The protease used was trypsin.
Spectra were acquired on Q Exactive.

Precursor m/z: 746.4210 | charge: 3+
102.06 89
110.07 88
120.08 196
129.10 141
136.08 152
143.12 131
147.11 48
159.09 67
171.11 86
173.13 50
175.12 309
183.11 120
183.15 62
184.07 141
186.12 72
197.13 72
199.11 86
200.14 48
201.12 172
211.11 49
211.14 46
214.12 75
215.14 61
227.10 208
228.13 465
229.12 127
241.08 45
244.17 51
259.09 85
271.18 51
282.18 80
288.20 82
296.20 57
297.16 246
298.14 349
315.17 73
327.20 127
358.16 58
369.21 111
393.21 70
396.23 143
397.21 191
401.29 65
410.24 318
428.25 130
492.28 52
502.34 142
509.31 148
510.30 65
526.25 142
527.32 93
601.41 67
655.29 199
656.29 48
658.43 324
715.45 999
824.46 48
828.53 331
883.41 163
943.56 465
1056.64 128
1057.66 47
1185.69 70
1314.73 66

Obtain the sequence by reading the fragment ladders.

The precursor has m/z 746.4210 and charge 3+, which gives a neutral mass of 2236.241 Da.

y fragments, read from the C-terminus, starting with one water and one proton (19.018):
y1 175.12: +156.10 = R
y2 288.20: +113.08 = L/I
y3 401.29: +113.09 = L/I
y4 502.34: +101.05 = T
y5 601.41: +99.07 = V
y6 658.43: +57.02 = G
y7 715.45: +57.02 = G
y8 828.53: +113.08 = L/I
y9 943.56: +115.03 = D
y10 1056.64: +113.08 = L/I
y11 1185.69: +129.05 = E
y12 1314.73: +129.04 = E
The gap from the last y ion to the whole peptide (MH+) is 922.52, which corresponds to an open gap

With a proton (1.007) as the starting point, the b ladder from the N-terminus reads:
b2 228.13: +227.12 = a mass that would fit A + R, or L/I + N, or Q + V
b3 327.20: +99.07 = V
b4 428.25: +101.05 = T
b5 527.32: +99.07 = V
b 824.46: +297.14 = an open gap

Across the two ladders, b 824.46 to the complement of y 1314.73: 99.07 = V

Sequence with mass gaps: [227.12]VTV[297.14]VEELDLGGVTLLR. I and L are not distinguished.

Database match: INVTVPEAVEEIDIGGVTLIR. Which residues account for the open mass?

IN accounts for the 227.12 gap (calc. 227.127).
PEA accounts for the 297.14 gap (calc. 297.132).
Whole peptide: calculated 2236.231 Da, measured 2236.241.

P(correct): 0.99
Assigned peaks:
ion	m/z
y1 +R	175.12
y2 +I	288.20
y3 +L	401.29
y4 +T	502.34
y5 +V	601.41
y6 +G	658.43
y7 +G	715.45
y8 +I	828.53
y9 +D	943.56
y10 +I	1056.64
y11 +E	1185.69
y12 +E	1314.73
b2 +IN	228.13
b3 +V	327.20
b4 +T	428.25
b5 +V	527.32
b8 +PEA	824.46
y2-NH3	271.18
b2-NH3	211.11
b4-H2O	410.24
b5-H2O	509.31
a2	200.14
internal AV-CO	143.12
internal AV	171.11
internal VT-CO	173.13
internal VT-H2O	183.11
internal NV-CO	186.12
internal VP	197.13
internal PE-CO	199.11
internal VT	201.12
internal NV	214.12
internal TL	215.14
internal PE	227.10
internal VE	229.12
internal EE-H2O	241.08
internal EE	259.09
internal NVT-H2O	297.16
internal PEA	298.14
internal NVT	315.17
internal VEE	358.16
internal VPEA	397.21
internal PEAVE	526.25
internal PEAVEE	655.29
imm. E	102.06